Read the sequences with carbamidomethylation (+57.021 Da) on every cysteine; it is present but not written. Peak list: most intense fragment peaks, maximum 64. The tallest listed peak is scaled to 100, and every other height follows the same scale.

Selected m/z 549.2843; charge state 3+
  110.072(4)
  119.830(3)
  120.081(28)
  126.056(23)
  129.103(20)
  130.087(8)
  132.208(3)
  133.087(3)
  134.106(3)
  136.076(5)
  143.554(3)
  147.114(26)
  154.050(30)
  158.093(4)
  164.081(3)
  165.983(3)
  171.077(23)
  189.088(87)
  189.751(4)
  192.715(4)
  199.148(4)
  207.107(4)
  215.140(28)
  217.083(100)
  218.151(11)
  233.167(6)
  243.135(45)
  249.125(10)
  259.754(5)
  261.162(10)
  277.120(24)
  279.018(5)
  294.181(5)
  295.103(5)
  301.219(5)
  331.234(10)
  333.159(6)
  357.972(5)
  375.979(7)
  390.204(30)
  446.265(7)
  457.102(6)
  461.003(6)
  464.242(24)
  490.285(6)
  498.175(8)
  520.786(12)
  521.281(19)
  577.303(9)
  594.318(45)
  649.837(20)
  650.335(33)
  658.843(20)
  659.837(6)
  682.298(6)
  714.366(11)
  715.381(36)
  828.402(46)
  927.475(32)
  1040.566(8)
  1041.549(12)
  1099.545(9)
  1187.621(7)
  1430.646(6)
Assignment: SEIEFLVNHMDLAK
Match confidence: confident, 99%
Molecular formula: C73H116N18O23S
Share of listed intensity explained: 76%
Protein's organism: Homo sapiens
Interpreted peaks:
217.083	b2
189.088	a2
828.402	y7
243.135	int(EI)
594.318	y10^2
715.381	y12^2
650.335	y11-NH3^2
927.475	y8
390.204	int(IEF)
215.140	int(EI-CO)
120.081	imm(F)
147.114	y1
277.120	int(EF)
464.242	y8^2
658.843	y11^2
649.837	y11-H2O^2
129.103	y1-H2O
520.786	y9^2
218.151	y2
714.366	y6
261.162	int(FL)
331.234	y3
249.125	int(EF-CO)
577.303	y5
130.087	y1-NH3
498.175	int(NHMD)
1040.566	y9
1187.621	y10
446.265	y4
233.167	int(FL-CO)
110.072	imm(H)

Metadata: The sample was taken from Homo sapiens. Frag. method: HCD.